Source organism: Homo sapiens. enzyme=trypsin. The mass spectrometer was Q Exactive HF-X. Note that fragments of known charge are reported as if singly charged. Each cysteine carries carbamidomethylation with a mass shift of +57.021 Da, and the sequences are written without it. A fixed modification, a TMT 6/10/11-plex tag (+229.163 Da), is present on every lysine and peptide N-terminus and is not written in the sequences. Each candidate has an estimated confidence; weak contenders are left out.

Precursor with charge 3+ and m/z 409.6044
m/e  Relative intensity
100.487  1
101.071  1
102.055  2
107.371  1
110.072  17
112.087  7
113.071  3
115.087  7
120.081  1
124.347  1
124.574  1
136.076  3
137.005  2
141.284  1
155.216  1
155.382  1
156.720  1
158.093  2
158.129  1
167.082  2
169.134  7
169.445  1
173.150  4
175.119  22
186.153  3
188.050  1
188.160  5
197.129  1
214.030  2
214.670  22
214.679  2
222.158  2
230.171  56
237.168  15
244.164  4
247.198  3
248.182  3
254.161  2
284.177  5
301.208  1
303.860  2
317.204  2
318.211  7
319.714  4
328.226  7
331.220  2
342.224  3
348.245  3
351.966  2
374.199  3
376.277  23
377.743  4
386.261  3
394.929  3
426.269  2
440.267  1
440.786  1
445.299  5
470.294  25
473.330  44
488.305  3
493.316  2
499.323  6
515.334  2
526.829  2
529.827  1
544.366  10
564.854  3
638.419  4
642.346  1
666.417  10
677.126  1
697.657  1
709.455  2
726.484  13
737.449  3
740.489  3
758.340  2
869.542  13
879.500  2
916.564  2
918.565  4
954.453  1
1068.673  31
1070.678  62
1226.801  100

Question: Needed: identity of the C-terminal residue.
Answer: That is lysine (K).

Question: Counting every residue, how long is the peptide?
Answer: Residues: 7.

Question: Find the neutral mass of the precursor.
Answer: A neutral mass of 1225.791 Da follows from (m/z − 1.00728) × 3.

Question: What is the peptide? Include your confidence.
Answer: TRPVAPK (0.95)

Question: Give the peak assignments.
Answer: 112.087 (imm R-NH3), 230.171 (tag ion), 237.168 (y2++), 244.164 (b2++), 284.177 (b3-NH3++), 331.220 (b1+), 342.224 (b4++), 376.277 (y1+), 377.743 (b5++), 426.269 (b6++), 470.294 (b2-NH3+), 473.330 (y2+), 544.366 (y3+), 666.417 (b4-NH3+), 737.449 (b5-NH3+), 740.489 (y5+), 1226.801 (parent+)

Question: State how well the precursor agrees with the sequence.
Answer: Calculation gives m/z 409.6044, hence an error of +0.1 ppm.

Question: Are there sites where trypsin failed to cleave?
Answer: Zero missed sites.

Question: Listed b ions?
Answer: b1, b2, b4, b5 and b6.